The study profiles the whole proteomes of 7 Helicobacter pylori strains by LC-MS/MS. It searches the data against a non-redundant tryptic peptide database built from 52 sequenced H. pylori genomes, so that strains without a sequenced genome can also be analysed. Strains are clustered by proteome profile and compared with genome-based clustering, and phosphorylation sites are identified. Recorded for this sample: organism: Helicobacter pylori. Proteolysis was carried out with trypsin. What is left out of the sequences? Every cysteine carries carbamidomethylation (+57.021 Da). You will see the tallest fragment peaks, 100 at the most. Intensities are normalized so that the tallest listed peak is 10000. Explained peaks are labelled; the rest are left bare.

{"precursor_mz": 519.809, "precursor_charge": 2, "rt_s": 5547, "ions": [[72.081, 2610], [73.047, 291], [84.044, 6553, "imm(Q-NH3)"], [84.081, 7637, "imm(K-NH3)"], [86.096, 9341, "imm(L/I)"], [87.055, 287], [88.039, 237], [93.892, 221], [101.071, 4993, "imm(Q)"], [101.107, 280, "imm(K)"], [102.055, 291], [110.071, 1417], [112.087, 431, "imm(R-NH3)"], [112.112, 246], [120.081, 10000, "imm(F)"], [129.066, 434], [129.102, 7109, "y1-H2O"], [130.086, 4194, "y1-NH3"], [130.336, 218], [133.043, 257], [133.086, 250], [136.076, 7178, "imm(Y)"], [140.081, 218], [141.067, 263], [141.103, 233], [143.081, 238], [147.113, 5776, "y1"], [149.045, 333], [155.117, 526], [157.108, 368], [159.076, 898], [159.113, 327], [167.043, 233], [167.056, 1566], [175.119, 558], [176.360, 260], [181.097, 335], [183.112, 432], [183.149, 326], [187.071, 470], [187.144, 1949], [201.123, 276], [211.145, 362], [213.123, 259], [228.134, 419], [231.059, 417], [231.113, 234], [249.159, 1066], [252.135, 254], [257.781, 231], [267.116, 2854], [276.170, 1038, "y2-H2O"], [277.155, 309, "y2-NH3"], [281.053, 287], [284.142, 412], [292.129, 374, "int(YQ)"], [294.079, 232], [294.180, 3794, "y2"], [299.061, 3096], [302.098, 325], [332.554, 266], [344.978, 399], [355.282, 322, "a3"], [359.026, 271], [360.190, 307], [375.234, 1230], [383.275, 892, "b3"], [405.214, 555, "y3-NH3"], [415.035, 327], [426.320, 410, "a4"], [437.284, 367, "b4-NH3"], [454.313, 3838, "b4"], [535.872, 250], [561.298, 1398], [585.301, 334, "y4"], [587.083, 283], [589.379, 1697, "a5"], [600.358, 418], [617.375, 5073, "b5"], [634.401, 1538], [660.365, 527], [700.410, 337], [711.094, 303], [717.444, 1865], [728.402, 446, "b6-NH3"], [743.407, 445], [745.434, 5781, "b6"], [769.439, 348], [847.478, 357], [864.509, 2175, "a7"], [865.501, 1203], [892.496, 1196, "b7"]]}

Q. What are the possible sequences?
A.
  RIIAYQFK	0.99

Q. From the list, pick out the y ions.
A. y1, y2 and y4.